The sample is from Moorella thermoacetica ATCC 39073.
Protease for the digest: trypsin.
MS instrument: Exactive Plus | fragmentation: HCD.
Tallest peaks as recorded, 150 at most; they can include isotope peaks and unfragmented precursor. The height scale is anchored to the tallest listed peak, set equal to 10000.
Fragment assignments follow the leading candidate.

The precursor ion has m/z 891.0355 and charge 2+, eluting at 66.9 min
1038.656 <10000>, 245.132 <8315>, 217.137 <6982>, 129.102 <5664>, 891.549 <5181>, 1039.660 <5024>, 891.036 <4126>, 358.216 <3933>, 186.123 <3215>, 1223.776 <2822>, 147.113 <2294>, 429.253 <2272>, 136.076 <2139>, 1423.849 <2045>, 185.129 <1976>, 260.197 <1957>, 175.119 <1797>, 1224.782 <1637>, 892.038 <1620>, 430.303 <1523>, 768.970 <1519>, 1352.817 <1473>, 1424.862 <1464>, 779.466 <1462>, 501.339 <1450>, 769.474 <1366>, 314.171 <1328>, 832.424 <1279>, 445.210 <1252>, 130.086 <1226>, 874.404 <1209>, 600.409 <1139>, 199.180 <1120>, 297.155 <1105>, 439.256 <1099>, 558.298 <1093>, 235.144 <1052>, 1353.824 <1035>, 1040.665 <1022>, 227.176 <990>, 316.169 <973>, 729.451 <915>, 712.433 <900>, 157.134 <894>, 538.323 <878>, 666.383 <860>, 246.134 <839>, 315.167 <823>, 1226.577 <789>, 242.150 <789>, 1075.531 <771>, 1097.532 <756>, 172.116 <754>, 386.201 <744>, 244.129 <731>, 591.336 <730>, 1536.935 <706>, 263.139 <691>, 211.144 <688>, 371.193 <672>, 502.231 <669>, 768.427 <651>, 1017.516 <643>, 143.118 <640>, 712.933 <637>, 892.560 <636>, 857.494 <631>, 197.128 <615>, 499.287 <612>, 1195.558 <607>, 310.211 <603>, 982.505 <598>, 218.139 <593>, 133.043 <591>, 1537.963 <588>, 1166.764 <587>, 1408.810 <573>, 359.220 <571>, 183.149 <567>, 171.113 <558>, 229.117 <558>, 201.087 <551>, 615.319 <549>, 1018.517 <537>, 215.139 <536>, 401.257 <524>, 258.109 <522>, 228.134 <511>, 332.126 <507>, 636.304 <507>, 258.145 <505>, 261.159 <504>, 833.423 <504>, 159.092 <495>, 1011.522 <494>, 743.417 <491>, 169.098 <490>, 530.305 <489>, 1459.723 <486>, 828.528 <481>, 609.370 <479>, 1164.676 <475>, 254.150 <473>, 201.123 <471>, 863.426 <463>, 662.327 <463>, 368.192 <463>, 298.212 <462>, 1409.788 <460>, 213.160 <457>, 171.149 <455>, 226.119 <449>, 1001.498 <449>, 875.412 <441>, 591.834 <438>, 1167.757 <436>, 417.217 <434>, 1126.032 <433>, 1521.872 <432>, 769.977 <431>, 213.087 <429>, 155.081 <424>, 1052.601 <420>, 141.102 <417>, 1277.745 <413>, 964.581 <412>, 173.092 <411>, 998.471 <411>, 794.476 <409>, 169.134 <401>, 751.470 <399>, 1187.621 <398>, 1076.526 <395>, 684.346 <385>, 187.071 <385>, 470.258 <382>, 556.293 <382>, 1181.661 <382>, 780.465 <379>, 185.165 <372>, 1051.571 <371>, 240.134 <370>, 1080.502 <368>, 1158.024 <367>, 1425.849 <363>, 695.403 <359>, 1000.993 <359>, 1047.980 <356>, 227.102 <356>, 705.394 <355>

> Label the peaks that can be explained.
y1: 147.113
y2: 260.197
y4: 430.303
y5: 501.339
y6: 600.409
y7: 729.451
y8: 828.528
y10: 1038.656
y11: 1166.764
y12: 1223.776
y13: 1352.817
y14: 1423.849
y14^2: 712.433
y15: 1536.935
y15^2: 768.970
b2: 245.132
b3: 358.216
b4: 429.253
b5: 558.298
b6: 615.319
b7: 743.417
b11: 1181.661
b11^2: 591.336
b15: 1521.872
y1-18: 129.102
y1-17: 130.086
a2: 217.137
a4: 401.257
a5: 530.305
precursor^2: 891.036
internal-VA-28: 143.118
internal-IA-28: 157.134
internal-VA: 171.113
internal-AE-28: 173.092
internal-PL-28: 183.149
internal-IA: 185.129
internal-LV-28: 185.165
internal-GK: 186.123
internal-EG: 187.071
internal-II-28: 199.180
internal-AE: 201.087
internal-VE-28: 201.123
internal-PL: 211.144
internal-LV: 213.160
internal-II: 227.176
internal-VAG: 228.134
internal-VE: 229.117
internal-AGL: 242.150
internal-AEG: 258.109
internal-EGK-18: 297.155
internal-IIA: 298.212
internal-PLV: 310.211
internal-IAE: 314.171
internal-EGK: 315.167
internal-IAEG: 371.193
internal-AEGK: 386.201
internal-PLVE: 439.256
internal-PLVEV: 538.323
a2 iso1: 218.139
b2 iso1: 246.134
b3 iso1: 359.220
b11^2 iso1: 591.834
y14^2 iso1: 712.933
y15^2 iso1: 769.474
y15^2 iso2: 769.977
y10 iso1: 1039.660
y10 iso2: 1040.665
y11 iso1: 1167.757
y12 iso1: 1224.782
y13 iso1: 1353.824
y14 iso1: 1424.862

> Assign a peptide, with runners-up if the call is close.
MIIAEGKPLVEVAGLIK (99%)

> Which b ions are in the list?
b2, b3, b4, b5, b6, b7, b11 and b15.

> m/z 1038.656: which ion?
m/z 1038.656 is labelled y10, which refers to the last 10 residues (PLVEVAGLIK), charge 1+.

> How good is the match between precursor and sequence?
The error is +1.8 ppm, given a calculated m/z of 891.0339.